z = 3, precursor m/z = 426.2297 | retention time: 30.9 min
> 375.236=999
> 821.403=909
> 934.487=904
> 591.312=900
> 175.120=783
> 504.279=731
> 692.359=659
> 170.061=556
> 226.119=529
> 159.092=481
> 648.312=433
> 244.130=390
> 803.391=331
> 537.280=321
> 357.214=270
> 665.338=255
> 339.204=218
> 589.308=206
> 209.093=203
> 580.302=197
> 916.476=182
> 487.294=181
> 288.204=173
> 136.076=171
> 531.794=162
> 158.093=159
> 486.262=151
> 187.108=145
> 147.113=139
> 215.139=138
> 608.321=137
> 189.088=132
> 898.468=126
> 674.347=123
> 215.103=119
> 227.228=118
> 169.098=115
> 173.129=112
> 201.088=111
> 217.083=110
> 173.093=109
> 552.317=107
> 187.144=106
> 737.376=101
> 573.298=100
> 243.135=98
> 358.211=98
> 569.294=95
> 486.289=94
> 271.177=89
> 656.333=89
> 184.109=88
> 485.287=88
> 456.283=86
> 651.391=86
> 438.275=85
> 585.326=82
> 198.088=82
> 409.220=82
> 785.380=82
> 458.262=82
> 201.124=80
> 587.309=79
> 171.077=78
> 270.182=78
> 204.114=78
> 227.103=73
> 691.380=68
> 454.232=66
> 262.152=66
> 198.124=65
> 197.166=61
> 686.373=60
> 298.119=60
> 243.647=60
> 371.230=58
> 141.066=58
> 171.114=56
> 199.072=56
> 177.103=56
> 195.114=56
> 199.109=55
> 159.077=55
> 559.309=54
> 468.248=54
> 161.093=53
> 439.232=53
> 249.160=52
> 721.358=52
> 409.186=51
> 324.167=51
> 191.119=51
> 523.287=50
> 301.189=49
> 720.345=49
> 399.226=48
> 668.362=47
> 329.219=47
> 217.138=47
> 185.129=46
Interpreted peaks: 175.120 y1 +R; 288.204 y2 +L; 375.236 y3 +S; 504.279 y4 +E; 591.312 y5 +S; 692.359 y6 +T; 821.403 y7 +E; 934.487 y8 +L; 531.794 y9++ +K; 589.308 y10++ +D; 215.103 b2 +VD; 456.283 b4 +KL; 585.326 b5 +E; 686.373 b6 +T; 158.093 y1-NH3; 271.177 y2-NH3; 358.211 y3-NH3; 244.130 y4-NH3++; 573.298 y5-H2O; 674.347 y6-H2O; 803.391 y7-H2O; 916.476 y8-H2O; 580.302 y10-H2O++; 438.275 b4-H2O; 668.362 b6-H2O; 187.108 a2; 161.093 internal TS-CO; 171.077 internal TS-H2O; 173.129 internal SL-CO; 189.088 internal TS; 199.072 internal SE-H2O; 201.124 internal SL; 215.139 internal LE-CO; 217.083 internal SE; 243.135 internal LE; 357.214 internal DKL; 371.230 internal KLE
Possible sequences: {"VDKLETSESLR": 0.99}
Mods: none; Elemental formula: C53H93N15O21; Calculated mass: 1275.6670 Da; Intensity explained: 57%; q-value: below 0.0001; Protein: Clathrin heavy chain (cltca, A0A286YAZ4); Precursor neutral mass: 1275.667 Da; Stretches of unproven order: none

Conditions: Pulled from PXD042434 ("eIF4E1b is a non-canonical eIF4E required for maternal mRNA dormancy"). In terms of species, the sample is from Danio rerio. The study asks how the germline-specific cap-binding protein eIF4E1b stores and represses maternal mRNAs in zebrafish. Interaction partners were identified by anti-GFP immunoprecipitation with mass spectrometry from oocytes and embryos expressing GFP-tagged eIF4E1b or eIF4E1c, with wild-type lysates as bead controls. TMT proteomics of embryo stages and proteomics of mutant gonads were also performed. Cleavage enzyme: trypsin. Frag. method: HCD.